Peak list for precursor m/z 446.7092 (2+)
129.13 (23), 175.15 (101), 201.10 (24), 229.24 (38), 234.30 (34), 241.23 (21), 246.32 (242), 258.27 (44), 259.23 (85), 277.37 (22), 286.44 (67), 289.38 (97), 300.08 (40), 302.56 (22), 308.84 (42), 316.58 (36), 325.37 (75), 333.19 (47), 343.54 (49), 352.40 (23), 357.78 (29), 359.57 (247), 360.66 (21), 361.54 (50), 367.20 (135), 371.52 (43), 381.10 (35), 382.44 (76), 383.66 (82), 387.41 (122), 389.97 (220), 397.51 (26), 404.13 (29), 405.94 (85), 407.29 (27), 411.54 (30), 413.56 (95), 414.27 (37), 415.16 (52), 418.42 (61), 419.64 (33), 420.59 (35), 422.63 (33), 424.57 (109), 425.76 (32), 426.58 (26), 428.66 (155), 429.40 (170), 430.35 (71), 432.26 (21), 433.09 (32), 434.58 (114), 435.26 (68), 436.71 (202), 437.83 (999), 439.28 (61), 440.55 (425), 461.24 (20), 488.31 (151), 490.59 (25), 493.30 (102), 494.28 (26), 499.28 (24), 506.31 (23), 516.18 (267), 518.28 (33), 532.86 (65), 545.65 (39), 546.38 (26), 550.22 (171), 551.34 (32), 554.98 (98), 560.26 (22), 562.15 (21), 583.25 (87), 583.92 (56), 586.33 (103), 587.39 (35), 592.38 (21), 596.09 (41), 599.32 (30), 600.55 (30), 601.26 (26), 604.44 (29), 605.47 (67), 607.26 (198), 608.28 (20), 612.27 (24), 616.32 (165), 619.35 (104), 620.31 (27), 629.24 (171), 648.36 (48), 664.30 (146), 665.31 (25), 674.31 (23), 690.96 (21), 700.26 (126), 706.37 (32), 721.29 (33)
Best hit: GGGGGGGGFGGR
Estimated probability: 90%
Monoisotopic mass: 891.3947 Da
Precursor mass error: +10.2 ppm
Share of listed intensity explained: 29%
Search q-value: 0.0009
Protein: RRM domain-containing protein (BEMITA_LOCUS13720, A0A9P0CE78)
Protein's organism: Bemisia tabaci
Fragment ions: y1 = 175.15, a4 = 201.10, y10++ = 389.97, prec-H2O++ = 437.83, y5 = 493.30, y5 M+1 = 494.28, y6 = 550.22, y6 M+1 = 551.34, b9-H2O = 586.33, b9-H2O M+1 = 587.39, y7 = 607.26, y7 M+1 = 608.28, y8 = 664.30, y8 M+1 = 665.31, b11-H2O = 700.26, y9 = 721.29

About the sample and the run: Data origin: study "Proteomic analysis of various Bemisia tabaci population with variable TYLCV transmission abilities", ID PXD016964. organism=Bemisia tabaci. The sample: material: whole adult insects; medium: cotton seedlings. Digestion enzyme: trypsin. The data come from LTQ Orbitrap Velos. Fragments were measured at unit resolution, so match them within 0.5 m/z.